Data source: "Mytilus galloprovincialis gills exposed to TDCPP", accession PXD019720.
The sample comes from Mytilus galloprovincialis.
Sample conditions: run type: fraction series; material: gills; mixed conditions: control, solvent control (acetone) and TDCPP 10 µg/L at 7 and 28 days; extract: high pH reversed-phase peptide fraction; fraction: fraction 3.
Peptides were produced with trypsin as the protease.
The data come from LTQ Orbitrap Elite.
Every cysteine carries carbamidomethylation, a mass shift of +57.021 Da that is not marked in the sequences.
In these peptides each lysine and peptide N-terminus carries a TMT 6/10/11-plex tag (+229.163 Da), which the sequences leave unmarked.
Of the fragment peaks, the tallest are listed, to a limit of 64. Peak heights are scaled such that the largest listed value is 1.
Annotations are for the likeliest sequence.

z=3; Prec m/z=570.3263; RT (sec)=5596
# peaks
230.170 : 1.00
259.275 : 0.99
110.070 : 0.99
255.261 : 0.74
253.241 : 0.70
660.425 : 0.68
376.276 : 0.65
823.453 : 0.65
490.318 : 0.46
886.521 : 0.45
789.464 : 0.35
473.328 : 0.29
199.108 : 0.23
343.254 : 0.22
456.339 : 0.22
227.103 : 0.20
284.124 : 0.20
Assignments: 110.070 imm. H; 199.108 internal PE-CO; 227.103 internal PE; 230.170 whole tag; 284.124 internal PEG; 343.254 b1; 376.276 y1; 456.339 b2; 490.318 y2; 660.425 y4; 789.464 y5; 823.453 b5; 886.521 y6
Interpretation: IIDHDPEGLNK
Estimated probability: 0.99
Elemental formula: C70[13C]8H127N17[15N]2O23
Theoretical neutral mass: 1707.9561 Da
Error: +0.5 ppm
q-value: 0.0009
Protein: Phosphoinositide phospholipase C (MGAL_10B037915, A0A8B6FRC2)
Observed mass: 1707.957 Da
Residues the ladder does not order: D3-D5, G8-L9